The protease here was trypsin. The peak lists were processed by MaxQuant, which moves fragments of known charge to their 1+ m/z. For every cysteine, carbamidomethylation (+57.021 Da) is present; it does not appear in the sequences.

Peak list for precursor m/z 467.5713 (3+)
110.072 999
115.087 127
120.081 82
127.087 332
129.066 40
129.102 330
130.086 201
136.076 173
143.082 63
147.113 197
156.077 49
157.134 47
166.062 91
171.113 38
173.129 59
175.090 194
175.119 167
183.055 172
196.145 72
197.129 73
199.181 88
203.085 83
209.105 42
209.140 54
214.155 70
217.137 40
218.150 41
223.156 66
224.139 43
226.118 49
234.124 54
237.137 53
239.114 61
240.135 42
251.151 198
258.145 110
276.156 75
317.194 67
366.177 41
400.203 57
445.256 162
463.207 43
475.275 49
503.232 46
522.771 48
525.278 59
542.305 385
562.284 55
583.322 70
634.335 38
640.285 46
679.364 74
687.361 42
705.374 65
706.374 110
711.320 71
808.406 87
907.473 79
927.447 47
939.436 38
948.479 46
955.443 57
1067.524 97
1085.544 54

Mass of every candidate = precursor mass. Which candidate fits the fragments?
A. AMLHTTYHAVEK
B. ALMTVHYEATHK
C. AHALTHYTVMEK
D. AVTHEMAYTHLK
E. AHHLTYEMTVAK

Which one? A, AMLHTTYHAVEK.

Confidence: very high, 99%
Interpreted peaks: y1 at 147.113, y2 at 276.156, y5 at 583.322, y8 at 948.479, y9 at 1085.544, b2 at 203.085, b8 at 955.443, y1-H2O at 129.102, y1-NH3 at 130.086, y2-H2O at 258.145, y9-H2O at 1067.524, a2 at 175.090, a8 at 927.447, imm H at 110.072, imm Y at 136.076